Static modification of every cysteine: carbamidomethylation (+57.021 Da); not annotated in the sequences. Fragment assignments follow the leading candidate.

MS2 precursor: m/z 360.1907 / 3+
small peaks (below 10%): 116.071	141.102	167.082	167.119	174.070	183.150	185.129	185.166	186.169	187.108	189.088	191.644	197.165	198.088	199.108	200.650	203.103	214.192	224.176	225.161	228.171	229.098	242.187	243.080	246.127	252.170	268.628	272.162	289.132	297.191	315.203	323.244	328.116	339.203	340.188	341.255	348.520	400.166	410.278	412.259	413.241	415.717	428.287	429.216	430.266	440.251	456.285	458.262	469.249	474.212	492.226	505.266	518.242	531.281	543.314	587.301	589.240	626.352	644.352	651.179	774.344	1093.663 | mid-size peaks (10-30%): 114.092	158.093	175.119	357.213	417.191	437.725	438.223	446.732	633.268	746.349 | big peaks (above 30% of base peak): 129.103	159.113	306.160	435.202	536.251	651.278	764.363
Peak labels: y1 +R 175.12, y2 +M 306.16, y3 +E 435.20, y4 +T 536.25, y4²⁺ 268.63, y5 +D 651.28, y6 +I 764.36, y7²⁺ +K 446.73, b2 +VS 187.11, b3 +K 315.20, b4 +I 428.29, b5 +D 543.31, b5²⁺ 272.16, y1-NH3 158.09, y2-NH3 289.13, y3-H2O 417.19, y4-H2O 518.24, y5-H2O 633.27, y6-H2O 746.35, y7-H2O²⁺ 437.73, y7-NH3²⁺ 438.22, b3-H2O 297.19, b4-H2O 410.28, b6-H2O 626.35, a2 159.11, int(KI-CO) 214.19, int(KI) 242.19, int(KID) 357.21, int(KIDT) 458.26
Leading candidate: VSKIDTEMR
Assignment confidence: 99%
Molecular formula: C44H79N13O16S; Theoretical neutral mass: 1077.5488 Da; Error: +1.3 ppm; Intensity explained: 74%; From protein: V-type proton ATPase subunit d 2 (ATP6V0D2, Q8N8Y2); Location: 67-75; Taxon: Homo sapiens; Measured neutral mass: 1077.550 Da

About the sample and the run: The sample derives from Homo sapiens. MS2 fragmentation method: HCD.